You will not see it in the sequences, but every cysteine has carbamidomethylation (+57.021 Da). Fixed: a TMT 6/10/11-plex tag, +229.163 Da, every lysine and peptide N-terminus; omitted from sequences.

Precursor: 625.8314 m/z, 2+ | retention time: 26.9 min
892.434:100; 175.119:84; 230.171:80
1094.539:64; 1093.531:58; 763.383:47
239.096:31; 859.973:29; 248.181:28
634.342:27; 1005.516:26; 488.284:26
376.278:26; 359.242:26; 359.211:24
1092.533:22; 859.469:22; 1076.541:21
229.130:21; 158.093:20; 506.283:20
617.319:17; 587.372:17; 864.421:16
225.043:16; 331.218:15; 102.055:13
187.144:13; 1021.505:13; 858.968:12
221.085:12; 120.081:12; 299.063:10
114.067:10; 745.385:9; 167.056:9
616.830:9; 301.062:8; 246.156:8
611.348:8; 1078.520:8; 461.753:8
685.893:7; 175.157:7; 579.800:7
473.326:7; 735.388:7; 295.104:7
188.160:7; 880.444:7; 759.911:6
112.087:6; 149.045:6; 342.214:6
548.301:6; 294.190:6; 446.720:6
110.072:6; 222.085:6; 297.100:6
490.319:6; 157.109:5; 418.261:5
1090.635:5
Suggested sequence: EFQEEIAR (99%)
Elemental formula: C52[13C]4H88N13[15N]O18 | Precursor mass error: -1.8 ppm | Intensity explained: 52% | Cleavages seen: 7 of 7 | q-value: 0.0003
Peak identities:
102.06: Imm-E
112.09: Imm-R-17
120.08: Imm-F
157.11: y1-18
158.09: y1-17
175.12: y1
229.13: y2-17
230.17: intact tag
246.16: y2
331.22: a1
342.21: y3-17
359.21: b1
359.24: y3
488.28: y4
506.28: b2
616.83: precursor-18(2+)
634.34: b3
735.39: a4
745.39: y6
763.38: b4
892.43: b5
1005.52: b6
1076.54: b7

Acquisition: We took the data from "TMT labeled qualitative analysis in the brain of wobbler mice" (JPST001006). Species: Mus musculus. Sample conditions: material: brain; tmt mix: wobbler and wild type; fraction: 12. Proteolysis: trypsin. The mass spectrometer used for acquisition was Q Exactive.